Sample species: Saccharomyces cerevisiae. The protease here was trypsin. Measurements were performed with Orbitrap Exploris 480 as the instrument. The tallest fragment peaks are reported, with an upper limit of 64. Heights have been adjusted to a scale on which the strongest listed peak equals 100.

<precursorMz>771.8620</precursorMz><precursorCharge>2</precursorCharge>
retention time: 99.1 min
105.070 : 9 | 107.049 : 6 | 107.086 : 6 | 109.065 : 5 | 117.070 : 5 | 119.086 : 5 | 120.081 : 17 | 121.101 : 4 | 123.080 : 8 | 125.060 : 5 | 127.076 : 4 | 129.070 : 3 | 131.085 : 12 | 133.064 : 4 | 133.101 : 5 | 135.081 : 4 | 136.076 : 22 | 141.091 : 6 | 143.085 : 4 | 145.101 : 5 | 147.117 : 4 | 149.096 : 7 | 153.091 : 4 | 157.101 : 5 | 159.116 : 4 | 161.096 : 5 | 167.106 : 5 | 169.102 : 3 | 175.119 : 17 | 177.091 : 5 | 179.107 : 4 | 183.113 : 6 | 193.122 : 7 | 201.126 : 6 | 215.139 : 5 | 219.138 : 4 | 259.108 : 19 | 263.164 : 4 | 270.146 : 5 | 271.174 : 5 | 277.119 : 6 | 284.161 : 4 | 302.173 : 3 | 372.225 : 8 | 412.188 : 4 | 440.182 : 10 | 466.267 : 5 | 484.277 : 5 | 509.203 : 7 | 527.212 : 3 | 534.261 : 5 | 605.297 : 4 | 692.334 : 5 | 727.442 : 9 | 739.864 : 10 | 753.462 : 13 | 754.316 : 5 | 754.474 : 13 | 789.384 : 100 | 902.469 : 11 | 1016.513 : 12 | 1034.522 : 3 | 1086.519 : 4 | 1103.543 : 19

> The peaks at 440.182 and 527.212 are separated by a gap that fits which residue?
Delta = 87.030; match: serine (S) (residue mass 87.032).

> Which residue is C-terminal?
Arginine, R.

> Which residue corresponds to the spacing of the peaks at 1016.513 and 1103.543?
The interval measures 87.030 and matches serine (S), residue mass 87.032.

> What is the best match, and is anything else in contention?
[Acetyl]-SFYSNLPSAGQSSR (99%)

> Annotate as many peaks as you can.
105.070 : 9 none | 107.049 : 6 none | 107.086 : 6 none | 109.065 : 5 none | 117.070 : 5 none | 119.086 : 5 none | 120.081 : 17 imm. F | 121.101 : 4 none | 123.080 : 8 none | 125.060 : 5 none | 127.076 : 4 none | 129.070 : 3 none | 131.085 : 12 none | 133.064 : 4 none | 133.101 : 5 none | 135.081 : 4 none | 136.076 : 22 imm. Y | 141.091 : 6 none | 143.085 : 4 none | 145.101 : 5 none | 147.117 : 4 none | 149.096 : 7 none | 153.091 : 4 none | 157.101 : 5 none | 159.116 : 4 none | 161.096 : 5 none | 167.106 : 5 none | 169.102 : 3 none | 175.119 : 17 y1 | 177.091 : 5 none | 179.107 : 4 none | 183.113 : 6 none | 193.122 : 7 none | 201.126 : 6 none | 215.139 : 5 none | 219.138 : 4 none | 259.108 : 19 b2-H2O | 263.164 : 4 none | 270.146 : 5 none | 271.174 : 5 none | 277.119 : 6 b2 | 284.161 : 4 none | 302.173 : 3 none | 372.225 : 8 none | 412.188 : 4 a3 | 440.182 : 10 b3 | 466.267 : 5 none | 484.277 : 5 none | 509.203 : 7 b4-H2O | 527.212 : 3 b4 | 534.261 : 5 y5 | 605.297 : 4 y6 | 692.334 : 5 y7 | 727.442 : 9 none | 739.864 : 10 none | 753.462 : 13 none | 754.316 : 5 none | 754.474 : 13 none | 789.384 : 100 y8 | 902.469 : 11 y9 | 1016.513 : 12 y10 | 1034.522 : 3 none | 1086.519 : 4 y11-NH3 | 1103.543 : 19 y11